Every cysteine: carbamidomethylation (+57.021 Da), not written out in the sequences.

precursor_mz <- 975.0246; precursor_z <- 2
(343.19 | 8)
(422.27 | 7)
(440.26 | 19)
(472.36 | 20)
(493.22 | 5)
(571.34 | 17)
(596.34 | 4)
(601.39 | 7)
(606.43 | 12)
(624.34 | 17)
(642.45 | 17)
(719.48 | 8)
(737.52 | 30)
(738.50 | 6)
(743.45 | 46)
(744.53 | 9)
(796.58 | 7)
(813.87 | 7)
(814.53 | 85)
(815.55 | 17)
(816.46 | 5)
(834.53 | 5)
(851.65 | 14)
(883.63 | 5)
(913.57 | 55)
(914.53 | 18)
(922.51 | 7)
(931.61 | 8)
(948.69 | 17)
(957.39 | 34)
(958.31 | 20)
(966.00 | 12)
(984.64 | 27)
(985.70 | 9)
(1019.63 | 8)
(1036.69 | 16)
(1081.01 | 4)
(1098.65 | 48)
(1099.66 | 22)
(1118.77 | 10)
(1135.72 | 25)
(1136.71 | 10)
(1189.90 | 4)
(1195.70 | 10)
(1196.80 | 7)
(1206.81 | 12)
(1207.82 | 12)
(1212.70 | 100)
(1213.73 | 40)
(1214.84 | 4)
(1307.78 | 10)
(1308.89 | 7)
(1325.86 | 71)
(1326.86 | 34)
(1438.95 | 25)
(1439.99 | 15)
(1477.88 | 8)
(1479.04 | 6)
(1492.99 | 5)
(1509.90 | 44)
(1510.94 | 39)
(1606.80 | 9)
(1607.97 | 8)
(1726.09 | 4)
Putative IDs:
#1 K(+8)STDALLNNAVATAVETGR(+10) (almost certain)
Precursor mass error: +0.1 ppm
Intensity explained: 88%
Cleavages seen: 14 of 18
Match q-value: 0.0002
Protein: Pyruvate kinase (pyk, Q99TG5)
Protein positions: 425-443
Taxon: Staphylococcus aureus
Measured neutral mass: 1948.035 Da
Residues the ladder does not order: K1-S2, T3-D4, T17-R19
Peak identities: y12+ (1212.70) | y8+ (814.53) | y13+ (1325.86) | y9+ (913.57) | y11+ (1098.65) | y7+ (743.45) | y15+ (1509.90) | y12+ isotope (1213.73) | y15+ isotope (1510.94) | y13+ isotope (1326.86) | b7+ (737.52) | y10+ (984.64) | b11+ (1135.72) | y14+ (1438.95) | y11+ isotope (1099.66) | y4+ (472.36) | b4+ (440.26) | y9+ isotope (914.53) | y8+ isotope (815.55) | y6+ (642.45) | y5+ (571.34) | b6+ (624.34) | b10+ (1036.69) | y14+ isotope (1439.99) | b8+ (851.65) | b6-H2O+ (606.43) | b12+ (1206.81) | parent-H2O++ (966.00) | y12-NH3+ (1195.70) | b11+ isotope (1136.71) | b13+ (1307.78) | b11-NH3+ (1118.77) | y7+ isotope (744.53) | y10+ isotope (985.70) | b16+ (1606.80) | b16+ isotope (1607.97) | y3+ (343.19) | b7-H2O+ (719.48) | b15+ (1477.88) | b10-NH3+ (1019.63) | y8-H2O+ (796.58) | b13+ isotope (1308.89) | b4-H2O+ (422.27) | y12-NH3+ isotope (1196.80) | b7+ isotope (738.50) | b15+ isotope (1479.04) | b8-NH3+ (834.53) | y15-NH3+ (1492.99) | a6+ (596.34) | y17+ (1726.09)

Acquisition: Sample: Staphylococcus aureus subsp. aureus str. Newman. The sample: strain: Newman; material: cells; medium: chemically defined medium without methionine; treatment: methionine addition after methionine deprivation; dose: 10 mM methionine. Peptides were generated by digestion with trypsin. Expect fragment mass errors of up to 0.5 m/z.